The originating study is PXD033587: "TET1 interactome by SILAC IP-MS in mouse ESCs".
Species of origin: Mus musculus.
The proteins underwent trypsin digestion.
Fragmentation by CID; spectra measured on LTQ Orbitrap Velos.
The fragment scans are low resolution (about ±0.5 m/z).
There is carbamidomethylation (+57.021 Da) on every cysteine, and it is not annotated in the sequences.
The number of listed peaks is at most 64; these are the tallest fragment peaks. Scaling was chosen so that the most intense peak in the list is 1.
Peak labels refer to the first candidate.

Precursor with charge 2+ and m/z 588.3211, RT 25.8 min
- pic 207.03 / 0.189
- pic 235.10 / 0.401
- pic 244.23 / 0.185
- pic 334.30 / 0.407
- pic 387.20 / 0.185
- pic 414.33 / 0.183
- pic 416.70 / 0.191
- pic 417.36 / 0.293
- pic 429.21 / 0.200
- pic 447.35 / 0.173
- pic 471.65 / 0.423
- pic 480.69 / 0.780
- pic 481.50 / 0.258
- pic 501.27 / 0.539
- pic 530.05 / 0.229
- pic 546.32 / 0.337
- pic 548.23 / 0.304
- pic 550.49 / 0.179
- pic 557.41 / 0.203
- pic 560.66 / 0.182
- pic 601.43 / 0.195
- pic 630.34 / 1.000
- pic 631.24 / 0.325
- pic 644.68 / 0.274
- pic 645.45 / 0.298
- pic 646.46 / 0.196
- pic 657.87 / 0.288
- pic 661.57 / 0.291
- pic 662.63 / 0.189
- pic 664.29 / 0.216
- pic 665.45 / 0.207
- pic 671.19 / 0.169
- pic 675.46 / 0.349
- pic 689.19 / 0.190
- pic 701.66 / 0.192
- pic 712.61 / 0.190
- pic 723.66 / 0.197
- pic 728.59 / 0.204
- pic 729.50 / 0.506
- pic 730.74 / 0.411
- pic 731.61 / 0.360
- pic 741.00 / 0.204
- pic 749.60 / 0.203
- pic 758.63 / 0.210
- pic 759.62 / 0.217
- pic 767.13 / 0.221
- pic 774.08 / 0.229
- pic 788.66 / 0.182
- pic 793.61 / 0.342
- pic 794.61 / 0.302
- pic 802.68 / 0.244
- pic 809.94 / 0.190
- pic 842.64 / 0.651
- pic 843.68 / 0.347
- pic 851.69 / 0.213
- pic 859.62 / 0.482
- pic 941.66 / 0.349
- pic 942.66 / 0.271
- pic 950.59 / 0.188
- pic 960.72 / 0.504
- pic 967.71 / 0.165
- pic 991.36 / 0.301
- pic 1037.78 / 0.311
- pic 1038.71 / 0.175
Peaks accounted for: 630.34 [y5], 842.64 [y7], 501.27 [y4], 729.50 [y6], 471.65 [y8^2+], 334.30 [b3], 235.10 [b2], 675.46 [b6], 941.66 [y8], 843.68 [y7 M+1], 546.32 [b5], 631.24 [y5 M+1], 429.21 [b4-18], 414.33 [y3], 447.35 [b4]
Proposed peptides:
1. SFVLVESVCK(+8.01): 0.99
Modified residues: a heavy SILAC label on K10 | Elemental formula: C46[13C]6H86N10[15N]2O16S | Precursor mass error: +11.0 ppm | Bonds covered: 6 of 9 | From protein: Midasin (Mdn1, A2ANY6) | Protein positions: 301-310 | Organism: Mus musculus | Precursor neutral mass: 1174.628 Da | Stretches of unproven order: S1-F2, V8-K10